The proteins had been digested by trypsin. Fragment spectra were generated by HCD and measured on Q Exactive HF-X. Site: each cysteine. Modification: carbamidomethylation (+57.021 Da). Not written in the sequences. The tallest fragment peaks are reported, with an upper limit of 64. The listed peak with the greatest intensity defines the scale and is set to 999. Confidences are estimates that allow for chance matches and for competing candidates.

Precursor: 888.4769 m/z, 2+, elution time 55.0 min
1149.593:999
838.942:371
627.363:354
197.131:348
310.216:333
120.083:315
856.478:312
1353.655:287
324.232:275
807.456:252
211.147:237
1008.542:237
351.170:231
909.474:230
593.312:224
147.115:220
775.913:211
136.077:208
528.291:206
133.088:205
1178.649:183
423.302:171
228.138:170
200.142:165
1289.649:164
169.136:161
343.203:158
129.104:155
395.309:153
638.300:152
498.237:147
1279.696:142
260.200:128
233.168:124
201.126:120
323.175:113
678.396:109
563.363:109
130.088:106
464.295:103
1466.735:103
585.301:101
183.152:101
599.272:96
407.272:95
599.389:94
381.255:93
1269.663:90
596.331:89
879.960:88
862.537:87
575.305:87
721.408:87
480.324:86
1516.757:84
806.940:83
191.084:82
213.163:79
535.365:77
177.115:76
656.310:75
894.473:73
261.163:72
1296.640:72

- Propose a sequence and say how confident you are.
  VPLLGM[Oxidation]PGTTDAAEFIK
Estimated probability: 0.99

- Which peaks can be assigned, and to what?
  147.115 is y1+ | 260.200 is y2+ | 407.272 is y3+ | 678.396 is y6+ | 894.473 is y8+ | 1149.593 is y11+ | 575.305 is y11++ | 1296.640 is y12+ | 1353.655 is y13+ | 1466.735 is y14+ | 838.942 is y16++ | 197.131 is b2+ | 310.216 is b3+ | 423.302 is b4+ | 480.324 is b5+ | 627.363 is b6+ | 1516.757 is b15+ | 129.104 is y1-H2O+ | 130.088 is y1-NH3+ | 1289.649 is y13-CH4SO+ | 806.940 is y16-CH4SO++ | 563.363 is b6-CH4SO+ | 169.136 is a2+ | 395.309 is a4+ | 856.478 is precursor-CH4SO++ | 879.960 is precursor-NH3++ | 183.152 is internal PL-CO | 211.147 is internal PL | 233.168 is internal FI-CO | 261.163 is internal FI | 324.232 is internal PLL | 381.255 is internal PLLG | 528.291 is internal PLLGM[Oxidation] | 120.083 is immonium F

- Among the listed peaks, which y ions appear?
  y1, y2, y3, y6, y8, y11, y12, y13, y14 and y16.

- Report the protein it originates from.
  Probable succinyl-diaminopimelate desuccinylase (CKN69_00170, A0A7Z8G6Y6, Carnobacterium divergens), residues 318 to 334 (other genes whose proteins hold it: 1).

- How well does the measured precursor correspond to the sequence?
  Calc. m/z 888.4660, error +12.2 ppm.